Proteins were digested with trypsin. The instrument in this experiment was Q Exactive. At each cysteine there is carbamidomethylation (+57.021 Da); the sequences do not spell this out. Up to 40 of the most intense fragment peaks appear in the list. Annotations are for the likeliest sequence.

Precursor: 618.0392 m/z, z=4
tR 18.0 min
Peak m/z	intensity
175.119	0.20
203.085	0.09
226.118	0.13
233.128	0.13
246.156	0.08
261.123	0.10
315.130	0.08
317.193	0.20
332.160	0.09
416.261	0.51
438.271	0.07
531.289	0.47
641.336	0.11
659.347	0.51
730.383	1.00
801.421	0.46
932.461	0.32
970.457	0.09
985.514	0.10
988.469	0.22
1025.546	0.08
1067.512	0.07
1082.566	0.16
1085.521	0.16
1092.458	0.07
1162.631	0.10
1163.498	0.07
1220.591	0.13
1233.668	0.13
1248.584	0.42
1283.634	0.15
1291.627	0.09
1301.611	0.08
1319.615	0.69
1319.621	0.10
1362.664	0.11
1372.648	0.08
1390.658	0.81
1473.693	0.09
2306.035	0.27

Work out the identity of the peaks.
y1+ +R (175.12); y2+ +A (246.16); y3+ +A (317.19); y4+ +V (416.26); y5+ +D (531.29); y6+ +Q (659.35); y7+ +A (730.38); y8+ +A (801.42); y9+ +M (932.46); b9+ (988.47); b10+ +P (1085.52); b11+ +Y (1248.58); b12+ +A (1319.62); b13+ +A (1390.66); y6-H2O+ (641.34); b9-H2O+ (970.46); b10-H2O+ (1067.51); b12-H2O+ (1301.61); b13-H2O+ (1372.65); b14-CH4SO+ (1473.69); a11+ (1220.59); a12+ (1291.63); a13+ (1362.66); int(MA) (203.09); int(PY-CO) (233.13); int(PY) (261.12); int(AQD) (315.13); int(PYA) (332.16)

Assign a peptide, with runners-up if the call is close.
{"VKADRDESSPYAAM(ox)MAAQDVAAR": "85%"}